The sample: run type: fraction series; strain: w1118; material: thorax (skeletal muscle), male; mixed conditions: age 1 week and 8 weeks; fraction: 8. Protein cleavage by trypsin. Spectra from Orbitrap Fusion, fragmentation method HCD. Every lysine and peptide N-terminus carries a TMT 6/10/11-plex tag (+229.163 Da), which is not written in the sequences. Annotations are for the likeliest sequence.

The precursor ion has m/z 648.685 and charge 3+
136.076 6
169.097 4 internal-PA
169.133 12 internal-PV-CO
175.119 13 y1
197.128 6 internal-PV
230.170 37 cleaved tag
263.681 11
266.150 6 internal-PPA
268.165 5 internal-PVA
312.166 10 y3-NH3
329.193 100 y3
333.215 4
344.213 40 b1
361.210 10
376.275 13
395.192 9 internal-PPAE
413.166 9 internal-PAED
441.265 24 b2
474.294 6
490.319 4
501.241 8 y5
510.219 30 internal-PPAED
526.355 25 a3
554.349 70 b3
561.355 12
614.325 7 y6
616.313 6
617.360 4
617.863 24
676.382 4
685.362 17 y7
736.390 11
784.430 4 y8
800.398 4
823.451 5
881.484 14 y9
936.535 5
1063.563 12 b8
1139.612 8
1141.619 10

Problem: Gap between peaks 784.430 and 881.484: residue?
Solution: Spacing 97.054 -> proline (P), residue mass 97.053.

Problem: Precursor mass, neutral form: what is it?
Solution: The value is 1943.033 Da, the product of (m/z − 1.00728) and 3.

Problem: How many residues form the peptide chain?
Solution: Peptide length = 17 residues.

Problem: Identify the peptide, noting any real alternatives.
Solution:
1) NPIPPAEDPVALGDPGR	almost certain

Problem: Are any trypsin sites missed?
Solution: No, none.

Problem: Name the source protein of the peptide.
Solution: MIP28909p (CG40451-RA, E8NH43), residues 144 to 160; number of other genes with the same peptide: 1.

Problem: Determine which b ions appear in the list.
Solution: b1, b2, b3 and b8.